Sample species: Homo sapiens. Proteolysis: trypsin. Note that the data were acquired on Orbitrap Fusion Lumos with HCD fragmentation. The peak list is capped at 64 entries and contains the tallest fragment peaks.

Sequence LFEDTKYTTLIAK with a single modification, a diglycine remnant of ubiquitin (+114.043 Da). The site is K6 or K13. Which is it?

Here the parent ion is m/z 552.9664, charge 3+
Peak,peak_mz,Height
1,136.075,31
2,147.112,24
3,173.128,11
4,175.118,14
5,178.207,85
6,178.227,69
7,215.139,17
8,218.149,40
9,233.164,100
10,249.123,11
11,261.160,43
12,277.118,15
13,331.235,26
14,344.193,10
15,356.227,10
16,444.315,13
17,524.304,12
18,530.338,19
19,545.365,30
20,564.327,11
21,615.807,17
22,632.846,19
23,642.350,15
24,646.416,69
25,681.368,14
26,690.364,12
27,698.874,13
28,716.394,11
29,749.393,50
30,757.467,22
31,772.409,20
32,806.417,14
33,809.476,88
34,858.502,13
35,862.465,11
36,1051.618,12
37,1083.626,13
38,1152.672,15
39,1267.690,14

The modification is assigned to K6: LFEDTK[GG]YTTLIAK. Localization to K6 is in line with y(2) at 218.149, y(6) at 646.416 and y(7) at 809.476; localization to K13 is not.

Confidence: almost certain
Fragment matches:
136.075 Imm-Y
147.112 y(1)
215.139 internal TL
218.149 y(2)
233.164 a(2)
249.123 internal FE-CO
261.160 b(2)
277.118 internal FE
331.235 y(3)
344.193 internal TK[GG]
444.315 y(4)
545.365 y(5)
646.416 y(6)
690.364 y(11)-NH3(2+)
698.874 y(11)(2+)
772.409 y(12)(2+)
809.476 y(7)
1051.618 y(8)
1152.672 y(9)
1267.690 y(10)